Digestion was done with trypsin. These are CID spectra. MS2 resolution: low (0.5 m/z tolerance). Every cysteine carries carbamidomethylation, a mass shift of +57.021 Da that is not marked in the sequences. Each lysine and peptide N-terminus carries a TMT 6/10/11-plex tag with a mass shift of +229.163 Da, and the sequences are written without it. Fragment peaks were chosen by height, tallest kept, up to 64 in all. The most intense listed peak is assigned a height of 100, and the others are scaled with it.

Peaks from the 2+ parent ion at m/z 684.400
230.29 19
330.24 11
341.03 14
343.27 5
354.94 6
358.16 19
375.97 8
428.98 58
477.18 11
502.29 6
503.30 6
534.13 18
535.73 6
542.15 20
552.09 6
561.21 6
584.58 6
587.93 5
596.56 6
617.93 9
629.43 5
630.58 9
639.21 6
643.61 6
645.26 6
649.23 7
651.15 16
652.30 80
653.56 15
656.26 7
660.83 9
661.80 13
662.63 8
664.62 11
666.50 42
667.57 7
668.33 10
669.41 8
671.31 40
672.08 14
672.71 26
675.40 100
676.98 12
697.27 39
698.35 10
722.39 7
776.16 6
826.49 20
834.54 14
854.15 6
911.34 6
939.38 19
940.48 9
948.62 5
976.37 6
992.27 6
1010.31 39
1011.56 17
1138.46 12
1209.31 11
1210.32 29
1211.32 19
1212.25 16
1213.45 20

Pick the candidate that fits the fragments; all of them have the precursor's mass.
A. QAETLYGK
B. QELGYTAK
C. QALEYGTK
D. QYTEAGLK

Best fit: C
b and y ions with a match: 8 for A, 4 for B, 13 for C and 4 for D.

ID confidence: 99%
Annotated peaks: [(375.97, "y1"), (477.18, "y2"), (534.13, "y3"), (697.27, "y4"), (826.49, "y5"), (939.38, "y6"), (1010.31, "y7"), (428.98, "b2"), (542.15, "b3"), (671.31, "b4"), (834.54, "b5"), (330.24, "a1"), (358.16, "b1 or y1-H2O"), (675.40, "p-H2O^2"), (698.35, "y4+i"), (940.48, "y6+i")]